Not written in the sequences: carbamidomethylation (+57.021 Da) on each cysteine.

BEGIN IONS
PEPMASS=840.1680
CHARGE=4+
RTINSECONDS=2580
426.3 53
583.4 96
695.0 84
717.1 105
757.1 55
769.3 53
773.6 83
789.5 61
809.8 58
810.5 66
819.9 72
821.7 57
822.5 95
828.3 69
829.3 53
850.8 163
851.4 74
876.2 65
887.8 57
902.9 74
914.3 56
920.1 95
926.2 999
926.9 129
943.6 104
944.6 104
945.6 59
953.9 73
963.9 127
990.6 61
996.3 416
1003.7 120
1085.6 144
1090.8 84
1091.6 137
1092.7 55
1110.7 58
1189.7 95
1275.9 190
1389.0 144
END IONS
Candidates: {"AGDEPIPEPLAVYTTEEIGQVAHAVDELHTR": 0.90}
Elemental formula: C147H229N39O51; Mass error: -2.8 ppm; Intensity explained: 53%; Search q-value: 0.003; Neutral mass: 3356.643 Da
Assigned peaks:
ion	m/z
y25+++	926.2
y27+++	996.3
y23+++	850.8
b18++ or y26+++	963.9
y18++	1003.7
y13++	717.1
b6+	583.4
b12+	1189.7
y25-H2O+++	920.1
y14++	773.6
y16++	902.9
y7-H2O+	851.4
y20+++	757.1

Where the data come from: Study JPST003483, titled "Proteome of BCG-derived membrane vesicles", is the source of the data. This sample is of Mycobacterium tuberculosis variant bovis BCG origin. Recorded for this sample: strain: BCG; material: membrane vesicles; extract: SDS-PAGE in-gel tryptic digest. Digested with trypsin. The mass spectrometer used for acquisition was LTQ Orbitrap Velos Pro. Expect fragment mass errors of up to 0.5 m/z.